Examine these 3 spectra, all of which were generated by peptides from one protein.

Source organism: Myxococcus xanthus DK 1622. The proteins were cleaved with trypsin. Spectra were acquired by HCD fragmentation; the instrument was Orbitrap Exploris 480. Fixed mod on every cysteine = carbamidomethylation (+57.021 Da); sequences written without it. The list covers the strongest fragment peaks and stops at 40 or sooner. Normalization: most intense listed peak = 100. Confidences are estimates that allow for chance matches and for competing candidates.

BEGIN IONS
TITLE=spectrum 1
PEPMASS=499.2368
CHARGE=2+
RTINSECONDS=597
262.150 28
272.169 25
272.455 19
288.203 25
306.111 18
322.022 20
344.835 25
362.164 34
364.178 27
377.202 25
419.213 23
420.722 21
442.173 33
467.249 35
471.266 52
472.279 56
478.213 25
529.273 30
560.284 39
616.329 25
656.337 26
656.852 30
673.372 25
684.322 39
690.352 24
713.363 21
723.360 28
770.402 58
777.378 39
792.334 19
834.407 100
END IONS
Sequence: YGSAM[Oxidation]PVEK (0.99)
What each peak is:
internal-SAM[Oxidation] 306.111
y4 472.279
y6 690.352
y8-64 770.402
y7 777.378
y8 834.407

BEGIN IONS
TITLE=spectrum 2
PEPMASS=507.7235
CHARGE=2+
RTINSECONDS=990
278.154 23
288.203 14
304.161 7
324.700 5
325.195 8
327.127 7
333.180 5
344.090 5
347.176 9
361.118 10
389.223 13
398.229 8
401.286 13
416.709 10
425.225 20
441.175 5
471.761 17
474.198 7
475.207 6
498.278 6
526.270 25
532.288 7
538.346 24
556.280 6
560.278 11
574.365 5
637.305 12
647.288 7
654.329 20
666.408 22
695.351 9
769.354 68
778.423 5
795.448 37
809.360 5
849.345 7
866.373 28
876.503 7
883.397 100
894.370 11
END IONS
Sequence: MNDQTFMK (0.99)
What each peak is:
y2 278.154
b3-17 344.090
b3 361.118
y3 425.225
y4 526.270
y5-17 637.305
y5 654.329
y6 769.354
y7-17 866.373
y7 883.397

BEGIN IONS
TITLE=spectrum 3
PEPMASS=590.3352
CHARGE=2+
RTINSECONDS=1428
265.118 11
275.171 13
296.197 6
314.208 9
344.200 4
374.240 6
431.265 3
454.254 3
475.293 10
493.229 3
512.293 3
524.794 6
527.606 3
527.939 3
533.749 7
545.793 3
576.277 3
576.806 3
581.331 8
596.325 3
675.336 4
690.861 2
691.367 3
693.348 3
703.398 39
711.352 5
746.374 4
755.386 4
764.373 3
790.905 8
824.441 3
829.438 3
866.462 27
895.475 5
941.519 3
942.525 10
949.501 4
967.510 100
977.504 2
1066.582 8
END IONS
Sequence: LVTYLDTVAGK (0.99)
What each peak is:
internal-TY 265.118
y3 275.171
b3-18 296.197
b3 314.208
y4 374.240
y5 475.293
internal-TYLD 493.229
precursor-18^2+ 581.331
y7 703.398
y8 866.462
y9-18 949.501
y9 967.510
y10 1066.582
Further peaks fit a co-eluting peptide: STAEDIEKALDAAHAAR [z=3] - y4 454.254, y6 596.325, y7 711.352, y8 824.441, y9 895.475

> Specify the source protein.
Phosphatidylserine decarboxylase proenzyme (psd, Q1D614).

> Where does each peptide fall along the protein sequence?
MNDQTFMK (1-8), LVTYLDTVAGK (184-194), YGSAMPVEK (228-236).

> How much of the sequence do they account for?
Coverage by residue: 28 of 280 (10%).